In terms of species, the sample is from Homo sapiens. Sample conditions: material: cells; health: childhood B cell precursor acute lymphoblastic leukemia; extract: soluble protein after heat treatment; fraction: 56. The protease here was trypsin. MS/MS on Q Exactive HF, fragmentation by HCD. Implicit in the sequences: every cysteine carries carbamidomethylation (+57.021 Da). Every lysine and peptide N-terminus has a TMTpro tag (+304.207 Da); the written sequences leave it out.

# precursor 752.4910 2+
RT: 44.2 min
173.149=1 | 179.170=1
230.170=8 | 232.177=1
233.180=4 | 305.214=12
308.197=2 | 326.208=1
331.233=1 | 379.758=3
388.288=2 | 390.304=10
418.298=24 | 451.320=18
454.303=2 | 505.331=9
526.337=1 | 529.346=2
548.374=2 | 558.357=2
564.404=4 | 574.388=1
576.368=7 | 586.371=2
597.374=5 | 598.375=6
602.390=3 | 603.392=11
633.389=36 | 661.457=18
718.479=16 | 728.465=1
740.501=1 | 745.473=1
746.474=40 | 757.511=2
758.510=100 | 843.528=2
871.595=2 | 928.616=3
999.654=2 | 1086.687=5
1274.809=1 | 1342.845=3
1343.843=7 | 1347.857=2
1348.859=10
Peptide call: ISAGLPPLK (99%)
Modified residues: only the fixed ones
Elemental formula: C58[13C]14H124N12[15N]4O17
Calculated mass: 1502.9681 Da
Matched intensity: 80%
Bonds covered: 8 of 8
Source protein: ATP-dependent RNA helicase DHX15 (DHX15, O43143)
Position in protein: 70-78
Ion assignments: 451.320 = y1 | 564.404 = y2 | 661.457 = y3 | 758.510 = y4 | 379.758 = y4^2+ | 871.595 = y5 | 928.616 = y6 | 999.654 = y7 | 1086.687 = y8 | 418.298 = b1 | 505.331 = b2 | 576.368 = b3 | 633.389 = b4 | 746.474 = b5 | 843.528 = b6 | 740.501 = y4-18 | 558.357 = b3-18 | 728.465 = b5-18 | 390.304 = a1 | 548.374 = a3 | 718.479 = a5 | 308.197 = int(LPP) | 305.214 = intact tag